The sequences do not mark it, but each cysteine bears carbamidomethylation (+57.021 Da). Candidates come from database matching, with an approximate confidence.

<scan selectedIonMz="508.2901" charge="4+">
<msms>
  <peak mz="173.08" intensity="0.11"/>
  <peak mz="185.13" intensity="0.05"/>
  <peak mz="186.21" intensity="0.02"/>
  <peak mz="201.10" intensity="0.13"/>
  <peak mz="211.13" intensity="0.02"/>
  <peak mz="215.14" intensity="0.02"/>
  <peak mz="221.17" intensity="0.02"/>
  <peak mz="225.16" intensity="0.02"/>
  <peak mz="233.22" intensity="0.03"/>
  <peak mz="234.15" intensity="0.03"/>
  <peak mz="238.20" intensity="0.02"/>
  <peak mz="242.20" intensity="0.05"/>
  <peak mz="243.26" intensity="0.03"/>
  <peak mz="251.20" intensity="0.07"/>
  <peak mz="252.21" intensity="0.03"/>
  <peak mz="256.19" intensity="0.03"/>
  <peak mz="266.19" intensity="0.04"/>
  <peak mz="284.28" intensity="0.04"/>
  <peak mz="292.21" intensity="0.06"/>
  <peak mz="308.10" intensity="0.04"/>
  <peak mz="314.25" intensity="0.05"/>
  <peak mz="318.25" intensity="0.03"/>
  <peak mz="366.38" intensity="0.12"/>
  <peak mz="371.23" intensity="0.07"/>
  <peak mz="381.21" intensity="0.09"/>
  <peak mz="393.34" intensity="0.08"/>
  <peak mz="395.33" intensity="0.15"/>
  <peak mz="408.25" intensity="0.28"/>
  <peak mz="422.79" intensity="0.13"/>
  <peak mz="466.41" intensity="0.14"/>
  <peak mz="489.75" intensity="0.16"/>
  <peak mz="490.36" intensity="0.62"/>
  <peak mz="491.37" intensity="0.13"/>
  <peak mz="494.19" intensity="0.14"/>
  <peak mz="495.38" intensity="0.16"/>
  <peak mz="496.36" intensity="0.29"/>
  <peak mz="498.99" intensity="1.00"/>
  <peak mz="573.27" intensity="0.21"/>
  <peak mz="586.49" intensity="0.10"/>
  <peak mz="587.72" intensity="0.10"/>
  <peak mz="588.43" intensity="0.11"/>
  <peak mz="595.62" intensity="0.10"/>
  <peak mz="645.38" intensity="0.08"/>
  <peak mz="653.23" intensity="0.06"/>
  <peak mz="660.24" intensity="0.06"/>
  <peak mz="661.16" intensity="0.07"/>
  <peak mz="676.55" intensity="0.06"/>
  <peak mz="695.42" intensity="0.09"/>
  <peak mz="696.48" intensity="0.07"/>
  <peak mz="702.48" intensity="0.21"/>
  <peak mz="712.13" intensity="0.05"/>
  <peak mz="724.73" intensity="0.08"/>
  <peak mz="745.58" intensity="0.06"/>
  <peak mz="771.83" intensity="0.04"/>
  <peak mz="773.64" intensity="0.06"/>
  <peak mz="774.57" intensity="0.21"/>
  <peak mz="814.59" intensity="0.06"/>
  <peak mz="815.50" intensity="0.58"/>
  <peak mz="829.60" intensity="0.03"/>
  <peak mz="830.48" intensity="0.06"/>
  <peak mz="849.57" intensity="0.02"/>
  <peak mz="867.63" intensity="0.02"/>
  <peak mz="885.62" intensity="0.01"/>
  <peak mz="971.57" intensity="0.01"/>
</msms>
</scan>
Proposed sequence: R(+10.01)VDIPSYSVK(+8.01)PGQTISVR(+10.01) (near certain)
Calculated monoisotopic mass: 2029.1315 Da
Backbone bonds with an ion: 6 of 17
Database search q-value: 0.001
From protein: Small ribosomal subunit protein uS4 (rpsD, A6QHQ3)
Neutral mass: 2029.131 Da
Peak annotations: y1 at 185.13, y2 at 284.28, y3 at 371.23, b3 at 381.21, y4-H2O or a4 at 466.41, b4 at 494.19, b5-H2O or b10-H2O++ at 573.27, y11-H2O++ at 586.49, y11++ at 595.62, y6-H2O at 695.42, b15++ at 830.48, y8-H2O at 849.57

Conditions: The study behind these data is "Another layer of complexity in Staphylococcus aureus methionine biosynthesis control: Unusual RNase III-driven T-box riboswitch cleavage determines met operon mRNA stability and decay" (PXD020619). Species sampled: Staphylococcus aureus subsp. aureus str. Newman. The sample: strain: Newman; material: cells; medium: chemically defined medium without methionine; treatment: methionine addition after methionine deprivation; dose: 10 mM methionine. Protein cleavage by trypsin. Fragments were measured at unit resolution, so match them within 0.5 m/z.